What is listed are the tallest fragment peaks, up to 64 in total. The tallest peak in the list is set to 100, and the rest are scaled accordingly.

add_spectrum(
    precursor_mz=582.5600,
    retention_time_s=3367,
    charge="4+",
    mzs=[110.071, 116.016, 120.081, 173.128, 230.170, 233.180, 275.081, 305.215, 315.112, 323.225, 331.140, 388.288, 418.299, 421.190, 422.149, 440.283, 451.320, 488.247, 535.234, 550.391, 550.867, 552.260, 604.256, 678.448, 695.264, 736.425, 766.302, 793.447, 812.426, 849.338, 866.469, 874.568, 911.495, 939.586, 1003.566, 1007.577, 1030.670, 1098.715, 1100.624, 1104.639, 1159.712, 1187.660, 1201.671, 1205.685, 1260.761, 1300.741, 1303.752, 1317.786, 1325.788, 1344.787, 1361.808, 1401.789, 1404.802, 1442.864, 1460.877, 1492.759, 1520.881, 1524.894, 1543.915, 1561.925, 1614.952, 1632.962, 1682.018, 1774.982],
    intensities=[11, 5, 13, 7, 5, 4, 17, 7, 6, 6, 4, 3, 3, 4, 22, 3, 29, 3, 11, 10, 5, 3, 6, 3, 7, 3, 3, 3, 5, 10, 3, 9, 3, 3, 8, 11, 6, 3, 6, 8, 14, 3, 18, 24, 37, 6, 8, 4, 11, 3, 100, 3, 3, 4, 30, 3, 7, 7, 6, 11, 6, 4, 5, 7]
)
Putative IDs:
#1 NC[+57.0215]FLC[+57.0215]ATVTTERPVQVK[+304.2071] | 99%
Mods: carbamidomethylation on C2, carbamidomethylation on C5 and a TMTpro tag on K17; Error: +0.5 ppm; Explained intensity: 62%; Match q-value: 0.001; Organism: Rattus norvegicus; Observed mass: 2326.211 Da
Peak assignments: 120.081 = immonium F | 275.081 = b2 | 305.215 = intact tag | 421.190 = internal C[+57.0215]FL | 422.149 = b3 | 451.320 = y1 | 488.247 = internal TTER | 535.234 = b4 | 550.391 = y2 | 678.448 = y3 | 695.264 = b5 | 766.302 = b6 | 849.338 = b7-H2O | 874.568 = y5 | 1030.670 = y6 | 1159.712 = y7 | 1260.761 = y8 | 1344.787 = y9-NH3 | 1361.808 = y9 | 1442.864 = y10-H2O | 1460.877 = y10 | 1543.915 = y11-H2O | 1561.925 = y11 | 1614.952 = y12-H2O | 1632.962 = y12 | 1774.982 = y13-H2O

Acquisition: The analysed material came from Rattus norvegicus. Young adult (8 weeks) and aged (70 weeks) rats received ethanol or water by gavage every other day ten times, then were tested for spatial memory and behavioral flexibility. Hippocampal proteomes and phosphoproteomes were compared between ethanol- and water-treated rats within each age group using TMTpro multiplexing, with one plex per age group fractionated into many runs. Experimental condition: material: hippocampus; time: aged (70 weeks old at start); tmt mix: ethanol gavage and water gavage rats; fraction: 1. Digestion protease: trypsin. For these measurements the instrument was Q Exactive HF.